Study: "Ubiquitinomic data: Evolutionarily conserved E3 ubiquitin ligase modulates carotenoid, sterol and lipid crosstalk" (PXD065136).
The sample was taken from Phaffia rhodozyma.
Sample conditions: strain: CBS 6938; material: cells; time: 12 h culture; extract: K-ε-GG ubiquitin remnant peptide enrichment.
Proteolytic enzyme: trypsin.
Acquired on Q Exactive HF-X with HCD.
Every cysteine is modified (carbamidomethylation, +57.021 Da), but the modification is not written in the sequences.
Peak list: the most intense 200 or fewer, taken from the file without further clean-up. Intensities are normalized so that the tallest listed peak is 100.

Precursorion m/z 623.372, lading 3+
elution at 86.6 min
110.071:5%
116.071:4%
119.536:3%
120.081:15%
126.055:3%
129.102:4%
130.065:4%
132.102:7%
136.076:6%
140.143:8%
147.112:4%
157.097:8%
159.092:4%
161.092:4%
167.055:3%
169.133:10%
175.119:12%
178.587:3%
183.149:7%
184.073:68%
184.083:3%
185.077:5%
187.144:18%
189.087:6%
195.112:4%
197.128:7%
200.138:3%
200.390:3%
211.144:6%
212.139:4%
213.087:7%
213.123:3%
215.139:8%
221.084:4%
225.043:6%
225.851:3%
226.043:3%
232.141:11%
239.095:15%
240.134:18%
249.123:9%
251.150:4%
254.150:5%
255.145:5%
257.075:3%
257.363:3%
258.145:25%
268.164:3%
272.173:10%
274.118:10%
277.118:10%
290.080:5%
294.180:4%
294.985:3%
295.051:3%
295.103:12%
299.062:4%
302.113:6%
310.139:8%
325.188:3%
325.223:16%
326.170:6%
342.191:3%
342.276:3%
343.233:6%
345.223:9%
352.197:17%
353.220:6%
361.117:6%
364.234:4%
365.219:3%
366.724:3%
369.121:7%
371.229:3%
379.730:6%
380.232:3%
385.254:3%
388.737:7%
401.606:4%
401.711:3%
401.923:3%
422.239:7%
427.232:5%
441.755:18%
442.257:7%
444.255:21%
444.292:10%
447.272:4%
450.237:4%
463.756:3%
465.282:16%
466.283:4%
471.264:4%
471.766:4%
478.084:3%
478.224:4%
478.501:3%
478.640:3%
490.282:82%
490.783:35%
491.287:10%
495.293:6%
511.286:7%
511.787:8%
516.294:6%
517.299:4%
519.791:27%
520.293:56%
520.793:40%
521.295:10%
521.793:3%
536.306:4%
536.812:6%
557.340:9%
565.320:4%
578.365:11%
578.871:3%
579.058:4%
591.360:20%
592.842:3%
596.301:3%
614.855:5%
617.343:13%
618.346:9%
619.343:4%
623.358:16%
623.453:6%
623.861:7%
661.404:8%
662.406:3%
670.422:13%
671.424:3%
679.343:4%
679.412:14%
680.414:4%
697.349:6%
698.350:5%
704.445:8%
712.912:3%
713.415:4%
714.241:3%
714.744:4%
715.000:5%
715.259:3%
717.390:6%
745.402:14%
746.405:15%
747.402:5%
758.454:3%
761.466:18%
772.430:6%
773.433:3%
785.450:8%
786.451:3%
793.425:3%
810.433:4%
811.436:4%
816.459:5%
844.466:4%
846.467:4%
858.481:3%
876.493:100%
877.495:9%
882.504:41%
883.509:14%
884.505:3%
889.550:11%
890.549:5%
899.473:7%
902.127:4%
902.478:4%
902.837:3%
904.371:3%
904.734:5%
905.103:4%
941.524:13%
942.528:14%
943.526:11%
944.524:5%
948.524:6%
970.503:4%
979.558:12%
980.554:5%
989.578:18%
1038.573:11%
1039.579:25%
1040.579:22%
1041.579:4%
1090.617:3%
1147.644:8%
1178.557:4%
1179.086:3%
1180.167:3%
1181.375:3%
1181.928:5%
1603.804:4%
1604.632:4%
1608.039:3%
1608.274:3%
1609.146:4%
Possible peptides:
1) TIHLLTPLPPDILPTAR 99%
Molecular formula: C87H146N22O23
Calculated mass: 1867.0931 Da
Matched intensity: 28%
Bond coverage: 13 of 16
From protein: Polynucleotide 5'-hydroxyl-kinase GRC3 (A0A0F7SU13)
Location: 974-990
Organism: Phaffia rhodozyma
Measured neutral mass: 1867.094 Da
Residues whose order the peaks leave open: T1-I2, P14-A16
Peak annotations: [(110.071, "imm H"), (175.119, "y1"), (187.144, "a2"), (197.128, "b2-18"), (215.139, "b2"), (310.139, "int(PPD)"), (326.170, "int(PDI)"), (352.197, "b3"), (364.234, "int(IHL)"), (379.730, "b7-18^2"), (380.232, "b7-18^2+i"), (388.737, "b7^2"), (427.232, "y4-17"), (441.755, "y8^2"), (442.257, "y8^2+i"), (444.255, "y4"), (447.272, "b4-18"), (465.282, "b4"), (466.283, "b4+i"), (490.282, "y9^2"), (490.783, "y9^2+i"), (491.287, "y9^2+2i"), (536.306, "int(PPDIL)"), (557.340, "y5"), (578.365, "b5"), (661.404, "b6-18"), (662.406, "b6-18+i"), (670.422, "y6"), (671.424, "y6+i"), (679.412, "b6"), (680.414, "b6+i"), (758.454, "b7-18"), (785.450, "y7"), (786.451, "y7+i"), (882.504, "y8"), (883.509, "y8+i"), (884.505, "y8+2i"), (889.550, "b8"), (890.549, "b8+i"), (979.558, "y9"), (980.554, "y9+i")]